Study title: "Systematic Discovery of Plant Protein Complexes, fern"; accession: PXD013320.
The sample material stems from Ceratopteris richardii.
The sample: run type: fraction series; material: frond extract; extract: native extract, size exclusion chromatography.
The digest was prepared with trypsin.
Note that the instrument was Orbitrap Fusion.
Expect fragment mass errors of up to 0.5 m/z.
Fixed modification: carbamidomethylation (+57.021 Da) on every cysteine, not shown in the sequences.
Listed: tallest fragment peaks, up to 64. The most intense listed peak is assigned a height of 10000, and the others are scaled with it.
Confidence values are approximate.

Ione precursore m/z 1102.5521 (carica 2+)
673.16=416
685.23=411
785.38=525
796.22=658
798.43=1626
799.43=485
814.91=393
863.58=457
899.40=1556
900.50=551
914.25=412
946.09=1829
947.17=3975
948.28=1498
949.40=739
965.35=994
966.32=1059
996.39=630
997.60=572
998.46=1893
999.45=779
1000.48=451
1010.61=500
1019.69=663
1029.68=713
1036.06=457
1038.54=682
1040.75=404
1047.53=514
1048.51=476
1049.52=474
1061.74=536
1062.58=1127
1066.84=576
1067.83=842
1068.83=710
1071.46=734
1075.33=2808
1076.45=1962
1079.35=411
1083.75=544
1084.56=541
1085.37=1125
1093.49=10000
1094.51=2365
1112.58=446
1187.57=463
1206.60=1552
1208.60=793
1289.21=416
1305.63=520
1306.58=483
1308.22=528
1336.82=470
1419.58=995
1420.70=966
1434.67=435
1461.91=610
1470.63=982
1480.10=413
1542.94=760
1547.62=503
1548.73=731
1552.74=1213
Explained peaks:
b8 785.38
y7 or b10 899.40
y18²⁺ 946.09
y8 996.39
b11 998.46
b11 M+1 999.45
y10 1206.60
b13 1208.60
y13 1419.58
y13 M+1 1420.70
Putative IDs:
#1 IAEPVM[+15.9949]GAGGVIPPPETYFDK (confident, 99%)
Modified residues: oxidation on M6
Molecular formula: C101H154N22O31S
Calculated mass: 2203.0871 Da
Precursor error: +1.2 ppm
Cleavages seen: 4 of 20
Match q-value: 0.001
Protein: Uncharacterized protein (KP509_33G063600, A0A8T2QQI0)
Position in protein: 261-281
Peptide ends: one end was not made by the enzyme
Order taken from the database: I1-E3, P4-A8, G9-V11, I12-P13, P14-K21